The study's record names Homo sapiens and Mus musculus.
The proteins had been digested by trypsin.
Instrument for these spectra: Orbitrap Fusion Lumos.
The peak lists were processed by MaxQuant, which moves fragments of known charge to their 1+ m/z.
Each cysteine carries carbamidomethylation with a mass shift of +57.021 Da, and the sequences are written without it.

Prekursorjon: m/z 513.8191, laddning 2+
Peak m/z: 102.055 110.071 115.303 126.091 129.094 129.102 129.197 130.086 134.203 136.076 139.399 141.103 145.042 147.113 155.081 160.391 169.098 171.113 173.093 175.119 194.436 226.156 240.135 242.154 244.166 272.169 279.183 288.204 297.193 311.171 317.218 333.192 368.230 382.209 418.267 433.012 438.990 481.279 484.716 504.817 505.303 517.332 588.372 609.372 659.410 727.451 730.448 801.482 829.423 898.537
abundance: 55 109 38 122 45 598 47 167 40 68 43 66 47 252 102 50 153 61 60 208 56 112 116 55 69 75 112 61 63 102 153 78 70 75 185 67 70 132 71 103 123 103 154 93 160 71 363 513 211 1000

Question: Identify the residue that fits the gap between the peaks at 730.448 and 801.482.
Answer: The gap comes to 71.034. The residue that fits is alanine (A), residue mass 71.037.

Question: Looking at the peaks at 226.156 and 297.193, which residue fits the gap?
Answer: The residue matching the gap of 71.037 is alanine (A), residue mass 71.037.

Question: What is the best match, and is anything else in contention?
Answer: KPAAAAVTK[Acetyl]K (confidence 0.90)

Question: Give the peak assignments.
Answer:
imm K(ac)-NH3	126.091
y1-H2O	129.102
y1-NH3	130.086
PA-CO internal	141.103
y1	147.113
PA internal	169.098
AV internal	171.113
b2	226.156
PAA internal	240.135
b3-H2O	279.183
b3	297.193
PAAA internal	311.171
y2	317.218
b4	368.230
PAAAA internal	382.209
y3	418.267
PAAAAV internal	481.279
parent-H2O(2+)	504.817
parent-NH3(2+)	505.303
y4	517.332
y5	588.372
b7	609.372
y6	659.410
y7	730.448
y8	801.482
y9	898.537

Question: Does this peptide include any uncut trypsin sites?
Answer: There are none.

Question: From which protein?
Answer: Histone H1.2 (H1-2, P15864, Mus musculus), residues 160 to 169.